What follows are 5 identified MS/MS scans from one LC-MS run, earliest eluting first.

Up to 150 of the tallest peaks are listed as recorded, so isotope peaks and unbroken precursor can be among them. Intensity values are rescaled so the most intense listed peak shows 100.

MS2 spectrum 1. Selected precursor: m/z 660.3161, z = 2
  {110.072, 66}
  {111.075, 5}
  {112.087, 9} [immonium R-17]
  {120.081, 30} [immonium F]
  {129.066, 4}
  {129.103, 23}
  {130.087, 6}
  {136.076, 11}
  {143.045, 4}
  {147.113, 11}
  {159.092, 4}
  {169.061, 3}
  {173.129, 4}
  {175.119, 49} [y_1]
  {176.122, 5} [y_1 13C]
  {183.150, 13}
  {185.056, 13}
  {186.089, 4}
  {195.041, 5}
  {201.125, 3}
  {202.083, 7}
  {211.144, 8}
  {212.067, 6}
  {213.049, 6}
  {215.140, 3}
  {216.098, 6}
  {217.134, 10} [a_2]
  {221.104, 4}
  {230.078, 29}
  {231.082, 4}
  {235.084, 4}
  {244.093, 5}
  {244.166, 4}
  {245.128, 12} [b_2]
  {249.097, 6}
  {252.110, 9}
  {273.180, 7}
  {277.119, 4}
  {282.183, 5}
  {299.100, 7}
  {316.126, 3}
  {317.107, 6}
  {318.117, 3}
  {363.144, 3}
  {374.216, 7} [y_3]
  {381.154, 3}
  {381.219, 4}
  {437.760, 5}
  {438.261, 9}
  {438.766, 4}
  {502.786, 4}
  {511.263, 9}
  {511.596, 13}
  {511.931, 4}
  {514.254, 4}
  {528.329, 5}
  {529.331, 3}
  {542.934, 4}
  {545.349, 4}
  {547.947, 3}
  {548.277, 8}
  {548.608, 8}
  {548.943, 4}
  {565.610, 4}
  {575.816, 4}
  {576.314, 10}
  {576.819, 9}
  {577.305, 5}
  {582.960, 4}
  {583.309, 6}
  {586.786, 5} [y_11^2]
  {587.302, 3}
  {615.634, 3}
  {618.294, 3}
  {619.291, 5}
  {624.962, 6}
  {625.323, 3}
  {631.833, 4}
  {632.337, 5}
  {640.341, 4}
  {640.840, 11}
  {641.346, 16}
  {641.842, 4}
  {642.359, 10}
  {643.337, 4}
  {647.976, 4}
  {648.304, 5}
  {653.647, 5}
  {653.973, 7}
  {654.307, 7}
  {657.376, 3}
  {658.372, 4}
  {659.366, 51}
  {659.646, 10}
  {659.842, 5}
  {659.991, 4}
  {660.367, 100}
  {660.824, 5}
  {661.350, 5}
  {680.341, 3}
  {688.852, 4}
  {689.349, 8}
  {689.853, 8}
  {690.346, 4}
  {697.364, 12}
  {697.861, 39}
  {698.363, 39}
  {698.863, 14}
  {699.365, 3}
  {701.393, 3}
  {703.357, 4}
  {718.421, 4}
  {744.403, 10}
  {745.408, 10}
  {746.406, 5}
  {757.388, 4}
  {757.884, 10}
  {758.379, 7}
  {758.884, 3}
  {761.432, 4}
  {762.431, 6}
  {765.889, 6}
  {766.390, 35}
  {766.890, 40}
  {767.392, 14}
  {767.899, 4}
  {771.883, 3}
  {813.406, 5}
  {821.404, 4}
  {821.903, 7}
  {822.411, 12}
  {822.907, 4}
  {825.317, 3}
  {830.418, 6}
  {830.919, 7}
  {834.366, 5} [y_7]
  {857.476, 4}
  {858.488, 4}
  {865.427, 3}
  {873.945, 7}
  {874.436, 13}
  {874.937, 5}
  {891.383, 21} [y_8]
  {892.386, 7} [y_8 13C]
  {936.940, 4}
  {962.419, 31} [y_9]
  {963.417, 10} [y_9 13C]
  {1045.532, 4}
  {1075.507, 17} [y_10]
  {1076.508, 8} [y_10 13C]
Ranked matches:
- FPLAGSEEDAQR, near certain
Precursor error: +1.7 ppm
Intensity explained: 16%
Observed mass: 1318.618 Da

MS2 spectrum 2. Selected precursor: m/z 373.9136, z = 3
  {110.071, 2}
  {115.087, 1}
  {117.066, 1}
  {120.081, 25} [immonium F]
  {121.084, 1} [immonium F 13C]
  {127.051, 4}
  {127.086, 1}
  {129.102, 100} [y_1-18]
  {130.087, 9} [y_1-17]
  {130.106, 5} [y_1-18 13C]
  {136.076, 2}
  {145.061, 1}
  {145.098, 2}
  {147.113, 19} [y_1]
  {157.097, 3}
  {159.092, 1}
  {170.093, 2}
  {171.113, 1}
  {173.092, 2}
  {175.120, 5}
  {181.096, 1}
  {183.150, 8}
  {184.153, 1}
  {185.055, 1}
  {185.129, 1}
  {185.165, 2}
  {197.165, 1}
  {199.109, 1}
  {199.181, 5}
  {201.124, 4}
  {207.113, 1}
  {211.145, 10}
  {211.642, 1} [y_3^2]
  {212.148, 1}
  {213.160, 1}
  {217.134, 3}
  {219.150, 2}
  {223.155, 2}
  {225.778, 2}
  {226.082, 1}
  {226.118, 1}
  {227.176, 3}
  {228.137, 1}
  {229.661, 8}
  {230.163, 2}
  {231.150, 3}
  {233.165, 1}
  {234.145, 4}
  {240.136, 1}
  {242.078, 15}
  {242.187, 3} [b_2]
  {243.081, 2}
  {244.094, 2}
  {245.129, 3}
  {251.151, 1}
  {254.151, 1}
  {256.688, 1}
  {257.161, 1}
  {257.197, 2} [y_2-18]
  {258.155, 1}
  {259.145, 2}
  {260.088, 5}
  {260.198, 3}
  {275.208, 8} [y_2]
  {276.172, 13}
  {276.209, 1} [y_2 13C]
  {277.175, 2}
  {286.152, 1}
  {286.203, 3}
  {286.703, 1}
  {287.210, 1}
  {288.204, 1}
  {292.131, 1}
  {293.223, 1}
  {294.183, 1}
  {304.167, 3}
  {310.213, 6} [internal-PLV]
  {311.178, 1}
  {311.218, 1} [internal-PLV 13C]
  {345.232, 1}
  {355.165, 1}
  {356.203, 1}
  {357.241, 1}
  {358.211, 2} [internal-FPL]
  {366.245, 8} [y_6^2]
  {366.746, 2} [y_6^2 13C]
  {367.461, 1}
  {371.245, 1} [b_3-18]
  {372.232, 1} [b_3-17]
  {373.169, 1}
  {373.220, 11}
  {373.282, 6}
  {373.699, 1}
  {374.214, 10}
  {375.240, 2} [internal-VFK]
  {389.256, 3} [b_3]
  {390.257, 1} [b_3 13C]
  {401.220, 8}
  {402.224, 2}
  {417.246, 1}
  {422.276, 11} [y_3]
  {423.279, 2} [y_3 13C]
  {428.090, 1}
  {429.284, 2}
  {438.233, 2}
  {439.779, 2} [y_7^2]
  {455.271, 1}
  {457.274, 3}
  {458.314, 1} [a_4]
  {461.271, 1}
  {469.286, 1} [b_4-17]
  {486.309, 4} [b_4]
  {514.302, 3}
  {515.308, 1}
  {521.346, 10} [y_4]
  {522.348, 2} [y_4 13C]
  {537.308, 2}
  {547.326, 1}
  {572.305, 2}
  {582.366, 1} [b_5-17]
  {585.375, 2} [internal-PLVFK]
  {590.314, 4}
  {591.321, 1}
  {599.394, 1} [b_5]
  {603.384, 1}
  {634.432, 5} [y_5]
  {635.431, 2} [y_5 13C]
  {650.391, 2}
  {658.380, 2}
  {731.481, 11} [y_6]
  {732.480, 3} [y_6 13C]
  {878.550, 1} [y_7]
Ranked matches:
- IKFPLVFKK, near certain
Precursor error: -2.3 ppm
Intensity explained: 53%
Observed mass: 1118.719 Da

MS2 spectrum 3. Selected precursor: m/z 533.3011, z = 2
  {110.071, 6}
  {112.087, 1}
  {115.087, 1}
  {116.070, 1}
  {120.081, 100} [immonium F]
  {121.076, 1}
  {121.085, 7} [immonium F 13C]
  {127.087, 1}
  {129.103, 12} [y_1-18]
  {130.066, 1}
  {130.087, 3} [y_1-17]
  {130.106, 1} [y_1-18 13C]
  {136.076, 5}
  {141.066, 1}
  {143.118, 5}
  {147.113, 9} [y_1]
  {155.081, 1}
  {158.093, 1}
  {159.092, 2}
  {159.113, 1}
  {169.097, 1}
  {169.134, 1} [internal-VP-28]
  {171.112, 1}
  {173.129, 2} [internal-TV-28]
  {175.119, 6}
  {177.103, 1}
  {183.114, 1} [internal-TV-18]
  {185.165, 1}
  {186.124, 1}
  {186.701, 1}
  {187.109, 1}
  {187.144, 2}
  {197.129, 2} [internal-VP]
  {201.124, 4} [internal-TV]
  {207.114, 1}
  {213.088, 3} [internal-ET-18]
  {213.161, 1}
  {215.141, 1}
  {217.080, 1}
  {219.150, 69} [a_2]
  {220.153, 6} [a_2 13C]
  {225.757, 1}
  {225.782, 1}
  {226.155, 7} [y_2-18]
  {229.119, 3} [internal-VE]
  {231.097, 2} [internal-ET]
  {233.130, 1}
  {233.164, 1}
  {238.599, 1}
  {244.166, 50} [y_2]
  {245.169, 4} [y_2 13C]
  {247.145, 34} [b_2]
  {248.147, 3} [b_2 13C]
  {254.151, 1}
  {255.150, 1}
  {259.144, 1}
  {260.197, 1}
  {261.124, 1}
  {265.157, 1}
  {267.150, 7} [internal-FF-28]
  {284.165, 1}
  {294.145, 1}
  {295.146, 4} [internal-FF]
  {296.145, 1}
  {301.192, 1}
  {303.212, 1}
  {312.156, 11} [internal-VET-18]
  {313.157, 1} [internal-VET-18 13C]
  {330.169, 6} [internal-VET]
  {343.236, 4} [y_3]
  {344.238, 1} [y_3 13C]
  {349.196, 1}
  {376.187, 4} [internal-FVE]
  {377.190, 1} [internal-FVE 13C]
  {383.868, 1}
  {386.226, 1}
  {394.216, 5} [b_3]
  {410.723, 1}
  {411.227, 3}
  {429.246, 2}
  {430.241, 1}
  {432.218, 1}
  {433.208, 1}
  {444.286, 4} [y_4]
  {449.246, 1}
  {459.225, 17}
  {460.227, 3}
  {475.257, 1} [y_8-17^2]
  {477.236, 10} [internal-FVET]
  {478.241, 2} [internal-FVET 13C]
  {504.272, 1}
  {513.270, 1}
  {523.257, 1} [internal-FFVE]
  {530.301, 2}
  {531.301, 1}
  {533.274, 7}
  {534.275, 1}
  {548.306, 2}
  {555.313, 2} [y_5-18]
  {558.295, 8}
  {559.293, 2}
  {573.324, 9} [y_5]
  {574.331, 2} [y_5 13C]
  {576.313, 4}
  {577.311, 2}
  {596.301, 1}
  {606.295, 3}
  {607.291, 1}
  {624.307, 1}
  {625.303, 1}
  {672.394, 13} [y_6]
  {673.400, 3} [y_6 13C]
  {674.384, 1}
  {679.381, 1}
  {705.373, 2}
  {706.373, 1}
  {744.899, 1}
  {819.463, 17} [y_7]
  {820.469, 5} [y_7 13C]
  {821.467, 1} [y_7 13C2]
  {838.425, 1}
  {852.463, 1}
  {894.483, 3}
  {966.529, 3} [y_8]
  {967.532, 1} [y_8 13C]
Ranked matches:
- VFFVETVPK, near certain
Precursor error: -2.8 ppm
Intensity explained: 76%
Observed mass: 1064.588 Da

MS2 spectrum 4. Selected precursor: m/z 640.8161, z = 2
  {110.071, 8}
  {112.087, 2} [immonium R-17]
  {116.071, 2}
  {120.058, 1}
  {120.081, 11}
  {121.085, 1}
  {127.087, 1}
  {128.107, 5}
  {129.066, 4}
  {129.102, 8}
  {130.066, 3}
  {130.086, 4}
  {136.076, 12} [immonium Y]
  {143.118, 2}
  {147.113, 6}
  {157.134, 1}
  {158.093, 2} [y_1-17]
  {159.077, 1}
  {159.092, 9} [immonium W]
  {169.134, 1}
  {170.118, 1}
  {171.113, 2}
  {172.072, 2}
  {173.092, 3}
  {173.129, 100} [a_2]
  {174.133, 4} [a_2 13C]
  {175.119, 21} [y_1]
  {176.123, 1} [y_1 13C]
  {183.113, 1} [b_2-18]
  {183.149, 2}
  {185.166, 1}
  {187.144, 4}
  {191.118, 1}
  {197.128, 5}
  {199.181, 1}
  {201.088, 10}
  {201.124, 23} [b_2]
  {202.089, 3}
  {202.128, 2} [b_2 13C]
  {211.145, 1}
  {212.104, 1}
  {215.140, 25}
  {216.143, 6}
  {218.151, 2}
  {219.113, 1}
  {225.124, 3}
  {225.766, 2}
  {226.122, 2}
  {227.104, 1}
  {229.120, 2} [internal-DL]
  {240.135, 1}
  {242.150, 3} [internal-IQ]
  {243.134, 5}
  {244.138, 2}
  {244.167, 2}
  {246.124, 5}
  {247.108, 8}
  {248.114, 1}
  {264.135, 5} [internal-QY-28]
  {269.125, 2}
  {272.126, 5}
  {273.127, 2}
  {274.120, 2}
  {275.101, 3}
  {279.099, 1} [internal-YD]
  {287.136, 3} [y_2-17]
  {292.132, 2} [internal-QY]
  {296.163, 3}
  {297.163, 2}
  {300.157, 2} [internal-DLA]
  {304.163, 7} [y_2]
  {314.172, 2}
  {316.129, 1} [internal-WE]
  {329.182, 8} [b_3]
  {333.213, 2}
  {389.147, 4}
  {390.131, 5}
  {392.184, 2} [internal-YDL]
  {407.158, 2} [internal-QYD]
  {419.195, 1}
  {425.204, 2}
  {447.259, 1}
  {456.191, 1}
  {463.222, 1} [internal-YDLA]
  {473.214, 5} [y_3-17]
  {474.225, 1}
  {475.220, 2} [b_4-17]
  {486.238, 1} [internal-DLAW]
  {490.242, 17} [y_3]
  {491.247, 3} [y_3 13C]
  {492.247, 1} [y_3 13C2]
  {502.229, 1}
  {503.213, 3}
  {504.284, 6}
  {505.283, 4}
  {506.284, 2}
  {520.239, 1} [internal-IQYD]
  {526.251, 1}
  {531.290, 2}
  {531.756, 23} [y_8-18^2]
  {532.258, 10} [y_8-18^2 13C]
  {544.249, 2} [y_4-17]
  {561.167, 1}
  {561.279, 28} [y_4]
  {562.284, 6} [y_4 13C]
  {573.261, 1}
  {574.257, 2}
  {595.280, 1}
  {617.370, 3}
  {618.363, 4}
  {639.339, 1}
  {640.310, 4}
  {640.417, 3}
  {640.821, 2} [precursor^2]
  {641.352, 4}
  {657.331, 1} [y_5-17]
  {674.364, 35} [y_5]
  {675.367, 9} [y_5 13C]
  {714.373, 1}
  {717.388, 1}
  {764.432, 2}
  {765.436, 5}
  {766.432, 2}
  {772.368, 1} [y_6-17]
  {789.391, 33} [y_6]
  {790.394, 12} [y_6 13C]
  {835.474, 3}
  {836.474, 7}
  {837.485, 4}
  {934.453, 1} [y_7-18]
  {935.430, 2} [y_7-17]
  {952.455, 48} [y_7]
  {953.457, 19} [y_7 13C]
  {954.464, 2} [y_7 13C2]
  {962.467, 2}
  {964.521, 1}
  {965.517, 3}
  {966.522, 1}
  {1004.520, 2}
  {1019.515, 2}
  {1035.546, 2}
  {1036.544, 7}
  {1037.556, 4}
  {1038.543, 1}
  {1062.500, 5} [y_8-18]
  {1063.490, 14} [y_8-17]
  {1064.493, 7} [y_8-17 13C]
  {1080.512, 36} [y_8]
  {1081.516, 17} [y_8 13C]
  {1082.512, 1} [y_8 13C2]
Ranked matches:
- SIQYDLAWER, near certain
Precursor error: -1.6 ppm
Intensity explained: 66%
Observed mass: 1279.618 Da
Another precursor seems to contribute: EIAEAFLGNSVK, 2+, precursor 639.34. Ions: y_1 147.113, b_2 243.134, b_3 314.172, y_3 333.213, y_4 447.259, y_7 764.432, y_8 835.474, y_10 1035.546

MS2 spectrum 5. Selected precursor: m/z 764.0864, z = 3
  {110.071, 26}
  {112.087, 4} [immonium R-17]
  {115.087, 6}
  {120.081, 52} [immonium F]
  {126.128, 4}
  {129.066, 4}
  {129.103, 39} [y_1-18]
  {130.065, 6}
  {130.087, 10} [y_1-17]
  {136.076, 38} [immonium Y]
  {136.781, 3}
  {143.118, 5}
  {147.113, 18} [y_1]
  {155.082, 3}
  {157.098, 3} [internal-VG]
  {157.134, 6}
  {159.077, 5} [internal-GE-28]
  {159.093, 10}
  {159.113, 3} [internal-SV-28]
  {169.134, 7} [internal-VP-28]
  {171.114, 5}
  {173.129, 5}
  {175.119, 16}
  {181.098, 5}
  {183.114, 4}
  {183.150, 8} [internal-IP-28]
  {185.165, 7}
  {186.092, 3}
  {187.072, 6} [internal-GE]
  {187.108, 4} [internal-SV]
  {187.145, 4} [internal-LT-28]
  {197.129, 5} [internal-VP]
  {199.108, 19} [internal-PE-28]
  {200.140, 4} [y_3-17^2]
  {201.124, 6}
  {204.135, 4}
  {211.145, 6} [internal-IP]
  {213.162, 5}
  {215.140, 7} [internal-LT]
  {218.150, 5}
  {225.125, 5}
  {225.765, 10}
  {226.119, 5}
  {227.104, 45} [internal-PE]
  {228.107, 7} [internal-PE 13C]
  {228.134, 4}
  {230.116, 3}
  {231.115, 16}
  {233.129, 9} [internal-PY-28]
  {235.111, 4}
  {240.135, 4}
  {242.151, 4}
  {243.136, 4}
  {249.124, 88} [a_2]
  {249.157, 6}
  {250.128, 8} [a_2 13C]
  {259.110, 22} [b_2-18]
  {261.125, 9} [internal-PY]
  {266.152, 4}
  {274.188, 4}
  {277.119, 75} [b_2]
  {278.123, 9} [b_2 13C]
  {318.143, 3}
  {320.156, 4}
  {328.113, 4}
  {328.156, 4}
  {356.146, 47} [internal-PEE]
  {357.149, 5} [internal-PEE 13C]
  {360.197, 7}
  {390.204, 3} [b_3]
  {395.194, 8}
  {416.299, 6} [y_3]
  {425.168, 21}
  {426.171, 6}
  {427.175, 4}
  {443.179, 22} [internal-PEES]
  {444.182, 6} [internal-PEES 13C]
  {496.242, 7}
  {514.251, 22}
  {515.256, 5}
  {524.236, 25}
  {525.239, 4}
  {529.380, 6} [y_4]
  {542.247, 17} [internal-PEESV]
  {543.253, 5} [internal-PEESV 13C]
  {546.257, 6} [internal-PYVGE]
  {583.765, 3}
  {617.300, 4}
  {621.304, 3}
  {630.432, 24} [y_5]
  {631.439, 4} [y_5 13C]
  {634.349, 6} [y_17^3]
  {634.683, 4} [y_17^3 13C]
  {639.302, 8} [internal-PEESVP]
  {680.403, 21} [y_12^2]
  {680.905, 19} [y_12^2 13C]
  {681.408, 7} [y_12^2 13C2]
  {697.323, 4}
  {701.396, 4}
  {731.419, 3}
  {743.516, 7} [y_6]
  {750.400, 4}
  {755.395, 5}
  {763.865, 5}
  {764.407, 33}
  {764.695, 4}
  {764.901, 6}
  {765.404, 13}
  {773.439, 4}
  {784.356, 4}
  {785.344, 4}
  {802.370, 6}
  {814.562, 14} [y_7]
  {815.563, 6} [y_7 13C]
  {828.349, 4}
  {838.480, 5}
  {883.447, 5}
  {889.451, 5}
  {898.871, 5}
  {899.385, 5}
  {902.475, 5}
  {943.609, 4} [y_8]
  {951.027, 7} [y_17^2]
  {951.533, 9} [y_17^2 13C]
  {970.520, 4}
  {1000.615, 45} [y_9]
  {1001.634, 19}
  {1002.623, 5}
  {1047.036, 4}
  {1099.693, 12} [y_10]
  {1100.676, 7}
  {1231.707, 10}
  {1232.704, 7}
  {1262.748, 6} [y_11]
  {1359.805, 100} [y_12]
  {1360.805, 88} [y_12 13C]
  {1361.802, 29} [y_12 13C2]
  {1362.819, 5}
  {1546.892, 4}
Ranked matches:
- EFIPEESVPYVGEALTILRK, near certain
Precursor error: +5.1 ppm
Intensity explained: 66%
Observed mass: 2289.237 Da

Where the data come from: Protease for the digest: trypsin. Fragmentation | HCD.